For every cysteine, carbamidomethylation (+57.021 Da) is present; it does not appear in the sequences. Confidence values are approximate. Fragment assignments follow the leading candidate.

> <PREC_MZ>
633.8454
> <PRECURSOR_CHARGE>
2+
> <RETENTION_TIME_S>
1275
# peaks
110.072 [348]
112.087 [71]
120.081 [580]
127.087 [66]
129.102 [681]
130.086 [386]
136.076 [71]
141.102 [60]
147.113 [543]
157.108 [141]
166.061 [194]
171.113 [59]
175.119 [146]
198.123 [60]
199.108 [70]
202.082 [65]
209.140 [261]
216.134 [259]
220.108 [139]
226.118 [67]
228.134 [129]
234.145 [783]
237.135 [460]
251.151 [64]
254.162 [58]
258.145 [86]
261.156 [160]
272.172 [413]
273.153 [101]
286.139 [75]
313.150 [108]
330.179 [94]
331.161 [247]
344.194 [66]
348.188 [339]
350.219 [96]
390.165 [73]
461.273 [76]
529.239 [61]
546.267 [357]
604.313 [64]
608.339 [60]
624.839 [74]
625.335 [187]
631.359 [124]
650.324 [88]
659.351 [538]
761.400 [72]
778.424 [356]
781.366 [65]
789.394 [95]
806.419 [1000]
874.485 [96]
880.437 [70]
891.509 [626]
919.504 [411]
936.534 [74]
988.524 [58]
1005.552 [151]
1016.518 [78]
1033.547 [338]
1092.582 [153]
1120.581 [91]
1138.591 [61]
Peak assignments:
147.113: y1
234.145: y2
348.188: y3
461.273: y4
608.339: y5
254.162: b2
546.267: b4
659.351: b5
330.179: b5^2
806.419: b6
919.504: b7
1033.547: b8
1120.581: b9
129.102: y1-18
130.086: y1-17
216.134: y2-18
331.161: y3-17
1092.582: y9-18
237.135: b2-17
529.239: b4-17
789.394: b6-17
1016.518: b8-17
631.359: a5
778.424: a6
891.509: a7
1005.552: a8
624.839: precursor-18^2
625.335: precursor-17^2
202.082: int. NS
228.134: int. IN
390.165: int. PYE
112.087: immonium R-17
120.081: immonium F
136.076: immonium Y
Top hit: RPYEIFINSK
Posterior probability: 99%
Alternative assignments: none in contention
PTMs: none
Chemical formula: C59H91N15O16
Calculated mass: 1265.6768 Da
Matched intensity: 74%
Bonds covered: 7 of 9
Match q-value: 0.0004
Stretches of unproven order: R1-P2, Y3-E4

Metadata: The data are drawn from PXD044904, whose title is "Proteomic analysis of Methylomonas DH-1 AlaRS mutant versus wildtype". Sample: Methylomonas sp. Cell lysate proteins (100 µg) in TEAB reduced with DTT, alkylated with IAA, trypsin-digested, desalted on Oasis HLB; nanoLC on PepMap C18 50 cm, 130 min gradient; Q Exactive Plus positive mode, data-dependent top 12. Experimental condition: strain: DH-1; material: cells; medium: nitrate mineral salts medium with 20% methane. Protease: trypsin. Instrument and fragmentation method: Q Exactive Plus, HCD.